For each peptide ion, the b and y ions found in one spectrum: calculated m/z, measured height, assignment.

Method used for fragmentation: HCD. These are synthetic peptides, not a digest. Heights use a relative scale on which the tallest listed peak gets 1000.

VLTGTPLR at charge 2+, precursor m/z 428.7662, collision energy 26
• 175.119[20] = y_1
• 213.160[200] = b_2
• 314.207[10] = b_3
• 385.256[90] = y_3
• 486.303[30] = y_4
• 543.325[170] = y_5
• 644.373[1000] = y_6
• 757.457[100] = y_7

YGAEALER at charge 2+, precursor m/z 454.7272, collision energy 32
• 175.119[190] = y_1
• 221.092[530] = b_2
• 292.129[80] = b_3
• 304.162[60] = y_2
• 417.246[120] = y_3
• 421.172[10] = b_4
• 488.283[420] = y_4
• 617.325[340] = y_5
• 688.362[430] = y_6
• 745.384[1000] = y_7

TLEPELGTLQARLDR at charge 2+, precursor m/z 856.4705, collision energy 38
• 175.119[740] = y_1
• 215.139[640] = b_2
• 290.146[50] = y_2
• 344.182[110] = b_3
• 403.230[80] = y_3
• 436.259[20] = y_7^2
• 441.234[30] = b_4
• 486.783[10] = y_8^2
• 515.294[40] = y_9^2
• 571.836[310] = y_10^2
• 636.357[40] = y_11^2
• 655.359[20] = b_12^2
• 683.361[10] = b_6
• 684.883[1000] = y_12^2
• 749.405[120] = y_13^2
• 758.427[20] = y_6
• 805.947[30] = y_14^2
• 871.511[20] = y_7
• 954.514[30] = b_9
• 972.559[10] = y_8
• 1029.580[60] = y_9
• 1142.664[10] = y_10
• 1271.707[20] = y_11
• 1309.711[60] = b_12
• 1368.759[40] = y_12
• 1537.822[110] = b_14

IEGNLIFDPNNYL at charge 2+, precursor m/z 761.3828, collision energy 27
• 132.102[170] = y_1
• 243.134[300] = b_2
• 295.165[610] = y_2
• 300.155[80] = b_3
• 409.208[50] = y_3
• 414.198[550] = b_4
• 523.251[40] = y_4
• 527.282[830] = b_5
• 620.304[1000] = y_5
• 640.366[490] = b_6
• 735.331[390] = y_6
• 787.435[260] = b_7
• 882.399[190] = y_7
• 902.462[640] = b_8
• 995.483[80] = y_8
• 1113.557[300] = b_10
• 1227.600[660] = b_11
• 1390.664[50] = b_12

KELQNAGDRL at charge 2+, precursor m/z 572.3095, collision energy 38
• 132.102[10] = y_1
• 258.145[130] = b_2
• 288.203[400] = y_2
• 371.229[120] = b_3
• 403.230[30] = y_3
• 460.251[210] = y_4
• 499.287[20] = b_4
• 506.762[30] = b_9^2
• 531.289[290] = y_5
• 645.331[640] = y_6
• 684.367[10] = b_6
• 773.390[860] = y_7
• 856.416[40] = b_8
• 886.474[1000] = y_8
• 1015.517[710] = y_9

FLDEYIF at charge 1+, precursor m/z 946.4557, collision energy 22
• 261.160[40] = b_2
• 376.187[120] = b_3
• 505.229[230] = b_4
• 668.293[1000] = b_5
• 781.377[910] = b_6

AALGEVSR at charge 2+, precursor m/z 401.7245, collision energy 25
• 143.081[260] = b_2
• 175.119[20] = y_1
• 256.166[70] = b_3
• 262.151[50] = y_2
• 313.187[20] = b_4
• 330.687[340] = y_6^2
• 361.219[130] = y_3
• 366.206[20] = y_7^2
• 490.262[150] = y_4
• 547.283[1000] = y_5
• 660.367[460] = y_6
• 731.405[40] = y_7

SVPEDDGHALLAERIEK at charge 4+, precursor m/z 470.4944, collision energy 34
• 147.113[280] = y_1
• 187.108[530] = b_2
• 276.155[30] = y_2
• 373.214[40] = y_6^2
• 393.900[20] = y_10^3
• 412.907[150] = y_11^3
• 429.756[190] = y_7^2
• 451.249[90] = y_12^3
• 486.298[100] = y_8^2
• 489.591[150] = y_13^3
• 521.816[280] = y_9^2
• 532.606[40] = y_14^3
• 545.341[150] = y_4
• 564.957[280] = y_15^3
• 590.346[130] = y_10^2
• 618.857[170] = y_11^2
• 674.383[250] = y_5
• 676.370[240] = y_12^2
• 733.884[380] = y_13^2
• 745.420[1000] = y_6
• 798.405[430] = y_14^2
• 858.504[1000] = y_7
• 971.588[520] = y_8
• 1042.625[440] = y_9

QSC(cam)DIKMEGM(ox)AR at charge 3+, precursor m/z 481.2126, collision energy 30
• 175.119[120] = y_1
• 216.098[70] = b_2
• 225.610[10] = y_4^2
• 246.156[90] = y_2
• 355.652[70] = y_6^2
• 393.191[50] = y_3
• 419.699[780] = y_7^2
• 450.213[610] = y_4
• 476.241[500] = y_8^2
• 491.155[40] = b_4
• 533.755[390] = y_9^2
• 579.255[700] = y_5
• 613.770[390] = y_10^2
• 657.286[290] = y_11^2
• 710.296[1000] = y_6
• 838.391[200] = y_7
• 951.475[40] = y_8

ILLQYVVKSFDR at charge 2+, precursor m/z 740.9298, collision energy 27
• 175.119[170] = y_1
• 227.175[540] = b_2
• 290.146[20] = y_2
• 340.259[140] = b_3
• 437.214[50] = y_3
• 468.318[120] = b_4
• 507.274[100] = y_8^2
• 524.246[270] = y_4
• 571.304[270] = y_9^2
• 627.846[1000] = y_10^2
• 631.381[100] = b_5
• 652.341[270] = y_5
• 684.388[350] = y_11^2
• 730.450[90] = b_6
• 751.410[450] = y_6
• 829.518[40] = b_7
• 850.478[440] = y_7
• 1013.541[580] = y_8
• 1141.600[340] = y_9
• 1254.684[240] = y_10
• 1306.741[60] = b_11
• 1367.768[10] = y_11

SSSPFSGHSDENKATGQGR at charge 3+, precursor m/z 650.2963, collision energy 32
• 175.071[140] = b_2
• 175.119[30] = y_1
• 232.140[50] = y_2
• 359.204[80] = y_7^2
• 360.199[30] = y_3
• 416.225[80] = y_8^2
• 417.220[200] = y_4
• 480.746[60] = y_9^2
• 518.268[560] = y_5
• 581.776[120] = y_11^2
• 589.305[640] = y_6
• 650.305[360] = y_12^2
• 678.816[290] = y_13^2
• 716.310[30] = b_14^2
• 717.400[100] = y_7
• 722.332[710] = y_14^2
• 795.866[510] = y_15^2
• 831.443[60] = y_8
• 844.393[1000] = y_16^2
• 887.909[260] = y_17^2
• 931.425[30] = y_18^2
• 960.486[80] = y_9
• 989.396[40] = b_10
• 1075.513[70] = y_10
• 1162.545[210] = y_11
• 1232.481[40] = b_12

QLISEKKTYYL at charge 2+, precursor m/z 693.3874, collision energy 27
• 132.102[114] = y_1
• 242.150[1000] = b_2
• 295.165[659] = y_2
• 355.234[318] = b_3
• 516.274[114] = y_8^2
• 572.816[318] = y_9^2
• 627.840[273] = b_10^2
• 629.358[273] = y_10^2
• 687.371[227] = y_5
• 815.466[295] = y_6
• 827.499[68] = b_7
• 944.509[136] = y_7
• 1031.541[977] = y_8
• 1091.609[114] = b_9
• 1144.625[864] = y_9

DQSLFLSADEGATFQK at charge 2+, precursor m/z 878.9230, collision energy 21
• 147.113[125] = y_1
• 244.093[281] = b_2
• 275.171[62] = y_2
• 331.125[188] = b_3
• 422.240[94] = y_3
• 444.209[219] = b_4
• 523.287[125] = y_4
• 591.277[281] = b_5
• 594.325[62] = y_5
• 651.346[156] = y_6
• 704.361[281] = b_6
• 780.389[156] = y_7
• 791.393[62] = b_7
• 895.416[281] = y_8
• 966.453[344] = y_9
• 1053.485[1000] = y_10
• 1166.569[625] = y_11
• 1313.637[625] = y_12
• 1426.721[94] = y_13
• 1513.753[219] = y_14

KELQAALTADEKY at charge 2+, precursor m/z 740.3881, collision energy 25
• 258.145[250] = b_2
• 310.176[750] = y_2
• 371.229[250] = b_3
• 439.219[750] = y_3
• 570.325[250] = b_5
• 641.362[250] = b_6
• 649.851[250] = b_12^2
• 726.330[500] = y_6
• 754.446[750] = b_7
• 839.415[250] = y_7
• 855.493[500] = b_8
• 910.452[500] = y_8
• 926.531[250] = b_9
• 981.489[500] = y_9
• 1041.557[1000] = b_10
• 1170.600[1000] = b_11
• 1222.631[500] = y_11